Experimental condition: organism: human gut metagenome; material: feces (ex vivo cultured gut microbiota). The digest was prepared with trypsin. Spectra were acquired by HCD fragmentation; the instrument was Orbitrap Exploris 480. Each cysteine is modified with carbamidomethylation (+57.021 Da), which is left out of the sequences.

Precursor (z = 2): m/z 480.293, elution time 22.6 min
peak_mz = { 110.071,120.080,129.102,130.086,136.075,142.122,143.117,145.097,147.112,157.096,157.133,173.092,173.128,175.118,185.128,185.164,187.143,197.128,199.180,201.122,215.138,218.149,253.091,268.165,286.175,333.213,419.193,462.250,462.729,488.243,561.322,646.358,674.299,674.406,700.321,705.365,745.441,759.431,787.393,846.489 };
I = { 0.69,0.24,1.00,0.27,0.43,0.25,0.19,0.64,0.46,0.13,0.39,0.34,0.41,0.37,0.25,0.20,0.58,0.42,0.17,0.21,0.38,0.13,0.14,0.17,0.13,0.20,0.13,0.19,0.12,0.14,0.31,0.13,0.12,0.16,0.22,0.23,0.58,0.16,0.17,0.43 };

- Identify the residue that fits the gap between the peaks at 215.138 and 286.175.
  Between the peaks lies a gap of 71.037, matching alanine (A), for which the residue mass is 71.037.

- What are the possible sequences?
  ITAIIDSVK
Certainty: high, 99%

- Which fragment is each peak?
  147.112 (y1 +K); 333.213 (y3 +SV); 561.322 (y5 +ID); 674.406 (y6 +I); 745.441 (y7 +A); 846.489 (y8 +T); 215.138 (b2 +IT); 286.175 (b3 +A); 129.102 (y1-18); 130.086 (y1-17); 197.128 (b2-18); 268.165 (b3-18); 187.143 (a2)

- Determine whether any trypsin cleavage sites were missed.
  Zero.

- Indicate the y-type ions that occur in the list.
  y1, y3, y5, y6, y7 and y8.

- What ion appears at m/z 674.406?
  m/z: 674.406 | Ion: y6 | Description: the last 6 residues (IIDSVK), charge 1+